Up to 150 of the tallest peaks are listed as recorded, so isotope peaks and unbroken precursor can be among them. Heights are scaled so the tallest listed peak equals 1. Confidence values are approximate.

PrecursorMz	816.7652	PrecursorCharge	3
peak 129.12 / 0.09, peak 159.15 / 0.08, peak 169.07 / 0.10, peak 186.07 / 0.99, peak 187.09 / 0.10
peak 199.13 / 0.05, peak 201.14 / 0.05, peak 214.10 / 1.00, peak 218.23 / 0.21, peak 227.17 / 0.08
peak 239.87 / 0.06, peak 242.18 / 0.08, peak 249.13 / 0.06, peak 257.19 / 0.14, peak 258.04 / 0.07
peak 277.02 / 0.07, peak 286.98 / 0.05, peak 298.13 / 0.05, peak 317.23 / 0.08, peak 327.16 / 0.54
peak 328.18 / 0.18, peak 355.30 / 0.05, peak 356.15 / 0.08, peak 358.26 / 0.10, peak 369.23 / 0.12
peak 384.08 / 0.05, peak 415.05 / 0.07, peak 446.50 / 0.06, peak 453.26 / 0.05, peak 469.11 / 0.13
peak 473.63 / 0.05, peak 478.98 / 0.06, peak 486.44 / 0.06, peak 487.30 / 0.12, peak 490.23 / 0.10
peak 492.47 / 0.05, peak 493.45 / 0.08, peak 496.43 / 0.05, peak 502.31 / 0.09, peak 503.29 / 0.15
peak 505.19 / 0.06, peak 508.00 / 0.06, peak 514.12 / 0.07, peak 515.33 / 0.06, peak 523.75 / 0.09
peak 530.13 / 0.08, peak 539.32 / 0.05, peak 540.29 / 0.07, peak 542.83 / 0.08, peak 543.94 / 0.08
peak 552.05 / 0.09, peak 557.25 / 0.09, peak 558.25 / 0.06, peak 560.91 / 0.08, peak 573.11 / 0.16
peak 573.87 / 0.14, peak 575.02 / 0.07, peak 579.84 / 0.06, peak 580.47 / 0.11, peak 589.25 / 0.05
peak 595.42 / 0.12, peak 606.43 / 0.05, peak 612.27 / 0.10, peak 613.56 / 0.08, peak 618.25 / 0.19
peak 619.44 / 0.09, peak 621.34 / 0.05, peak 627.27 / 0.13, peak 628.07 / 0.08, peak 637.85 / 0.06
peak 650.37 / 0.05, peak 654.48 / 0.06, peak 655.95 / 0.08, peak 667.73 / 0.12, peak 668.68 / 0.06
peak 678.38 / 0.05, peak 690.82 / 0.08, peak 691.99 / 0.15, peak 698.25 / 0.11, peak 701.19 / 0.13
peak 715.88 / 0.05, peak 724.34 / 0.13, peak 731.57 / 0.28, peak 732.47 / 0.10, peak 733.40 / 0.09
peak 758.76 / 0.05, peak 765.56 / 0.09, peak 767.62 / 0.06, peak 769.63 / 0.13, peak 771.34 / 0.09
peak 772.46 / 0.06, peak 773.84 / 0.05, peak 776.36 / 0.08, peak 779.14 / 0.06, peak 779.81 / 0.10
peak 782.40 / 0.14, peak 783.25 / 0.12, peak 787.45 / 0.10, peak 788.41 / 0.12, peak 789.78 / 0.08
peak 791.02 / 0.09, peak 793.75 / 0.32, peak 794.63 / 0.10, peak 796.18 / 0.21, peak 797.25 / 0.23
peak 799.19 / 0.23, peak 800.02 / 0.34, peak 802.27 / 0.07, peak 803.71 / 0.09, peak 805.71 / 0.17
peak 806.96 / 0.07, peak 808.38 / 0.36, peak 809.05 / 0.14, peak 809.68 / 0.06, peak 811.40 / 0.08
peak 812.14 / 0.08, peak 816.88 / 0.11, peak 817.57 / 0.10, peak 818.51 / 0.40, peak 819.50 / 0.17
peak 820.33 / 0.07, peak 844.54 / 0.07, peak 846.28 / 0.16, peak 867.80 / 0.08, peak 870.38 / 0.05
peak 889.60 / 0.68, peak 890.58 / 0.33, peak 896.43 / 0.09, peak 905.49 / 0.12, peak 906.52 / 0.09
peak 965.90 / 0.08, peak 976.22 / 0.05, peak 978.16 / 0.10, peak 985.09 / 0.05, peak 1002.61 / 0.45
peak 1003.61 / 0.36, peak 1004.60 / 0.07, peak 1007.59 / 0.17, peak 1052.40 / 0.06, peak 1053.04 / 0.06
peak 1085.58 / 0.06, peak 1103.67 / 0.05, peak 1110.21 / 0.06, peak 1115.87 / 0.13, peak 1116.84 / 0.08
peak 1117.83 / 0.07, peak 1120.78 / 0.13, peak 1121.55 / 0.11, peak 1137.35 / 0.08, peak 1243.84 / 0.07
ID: NVIYTGQEATQQILASLDWVAK
Conf.: almost certain
Mods: none | Monoisotopic mass: 2447.2696 Da | Observed mass: 2447.274 Da | Residues the ladder does not order: N1-V2, T5-Q7, A9-Q11, Q12-I13, A15-S16, A21-K22
Annotation:
  129.12 y1-H2O
  186.07 a2
  214.10 b2
  218.23 y2
  317.23 y3
  327.16 b3
  490.23 b4
  503.29 y4
  618.25 y5
  619.44 y5 M+1
  731.57 y6
  732.47 y6 M+1
  776.36 b7
  889.60 y8
  890.58 y8 M+1
  905.49 b8
  906.52 b8 M+1
  1002.61 y9
  1003.61 y9 M+1
  1243.84 y11

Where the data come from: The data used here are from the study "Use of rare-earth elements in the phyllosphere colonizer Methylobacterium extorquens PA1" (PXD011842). Sample organism: Methylorubrum extorquens PA1. Recorded for this sample: strain: PA1; material: bacterial cells; setting: in planta (Arabidopsis thaliana phyllosphere). The proteins were cleaved with trypsin. Mass spectrometer: Orbitrap Fusion. Fragmentation method: HCD. Fragment masses are of low resolution, good to about 0.5 m/z.